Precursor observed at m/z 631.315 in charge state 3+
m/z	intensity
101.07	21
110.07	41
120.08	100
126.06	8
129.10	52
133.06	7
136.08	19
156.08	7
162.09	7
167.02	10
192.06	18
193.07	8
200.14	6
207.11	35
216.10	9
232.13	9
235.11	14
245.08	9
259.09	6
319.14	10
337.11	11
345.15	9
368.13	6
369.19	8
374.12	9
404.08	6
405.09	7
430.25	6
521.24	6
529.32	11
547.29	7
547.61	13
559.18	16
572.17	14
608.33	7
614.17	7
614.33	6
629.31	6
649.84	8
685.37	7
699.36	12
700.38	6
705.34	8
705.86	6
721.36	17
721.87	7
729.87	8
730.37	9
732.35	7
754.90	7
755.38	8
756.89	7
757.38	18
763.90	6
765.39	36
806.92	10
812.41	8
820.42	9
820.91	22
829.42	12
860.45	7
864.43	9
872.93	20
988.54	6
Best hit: FSQAQDNIKKFSEHVN - 99%
Mods: none
Monoisotopic mass: 1890.9224 Da
Bonds covered: 8 of 15
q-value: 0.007
Protein match: Uncharacterized protein LOC108252078 (LOC108252078, A0A1S4E8J2)
Location: 43-58
Species: Diaphorina citri
Measured neutral mass: 1890.923 Da
Order taken from the database: Q5-D6, N7-E13
Peak annotations: [(120.08, "immonium F"), (110.07, "immonium H"), (765.39, "y13^2"), (207.11, "a2"), (820.91, "y14-17^2"), (101.07, "immonium Q"), (872.93, "y15^2"), (721.36, "y12-17^2"), (235.11, "b2"), (829.42, "y14^2"), (820.42, "y14-18^2"), (345.15, "b3-18"), (864.43, "y15-17^2"), (216.10, "internal-SQ"), (232.13, "y2"), (730.37, "y12^2+i"), (729.87, "y12^2"), (369.19, "y3"), (133.06, "y1"), (608.33, "y10^2")]

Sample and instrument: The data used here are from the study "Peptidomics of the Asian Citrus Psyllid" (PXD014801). The biological source of the sample is Diaphorina citri. No protease step here; the peptides were measured undigested. MS used: Orbitrap Fusion Lumos.